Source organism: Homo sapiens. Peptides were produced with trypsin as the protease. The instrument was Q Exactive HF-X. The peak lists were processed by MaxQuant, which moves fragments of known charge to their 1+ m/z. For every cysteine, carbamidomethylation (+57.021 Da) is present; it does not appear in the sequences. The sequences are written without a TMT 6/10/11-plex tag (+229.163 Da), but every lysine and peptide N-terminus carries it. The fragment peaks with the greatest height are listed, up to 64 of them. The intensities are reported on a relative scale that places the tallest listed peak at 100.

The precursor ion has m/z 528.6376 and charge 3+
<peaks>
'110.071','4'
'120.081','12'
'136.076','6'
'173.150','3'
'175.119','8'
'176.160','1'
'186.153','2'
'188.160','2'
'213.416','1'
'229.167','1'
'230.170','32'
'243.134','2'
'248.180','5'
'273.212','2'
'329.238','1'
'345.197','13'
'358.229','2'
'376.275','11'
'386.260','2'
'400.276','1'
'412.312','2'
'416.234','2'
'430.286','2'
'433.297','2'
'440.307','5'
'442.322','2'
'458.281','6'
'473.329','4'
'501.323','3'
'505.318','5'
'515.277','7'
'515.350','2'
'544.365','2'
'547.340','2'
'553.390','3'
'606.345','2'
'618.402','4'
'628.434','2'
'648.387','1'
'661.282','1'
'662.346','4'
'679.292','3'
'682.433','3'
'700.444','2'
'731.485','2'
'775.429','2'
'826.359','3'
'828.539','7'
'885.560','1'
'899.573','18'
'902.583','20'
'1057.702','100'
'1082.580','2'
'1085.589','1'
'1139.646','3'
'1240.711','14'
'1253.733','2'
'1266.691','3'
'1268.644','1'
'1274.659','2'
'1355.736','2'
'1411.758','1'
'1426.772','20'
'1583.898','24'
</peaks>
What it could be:
#1 N(deam)CSSFLIKR (70%)
Explained peaks:
m/z 230.170: tag ion
m/z 1583.898: p
m/z 345.197: b1
m/z 120.081: immonium F
m/z 175.119: y1
m/z 826.359: b5
m/z 679.292: b4
m/z 515.350: y2-NH3
m/z 628.434: y3-NH3
m/z 661.282: b4-H2O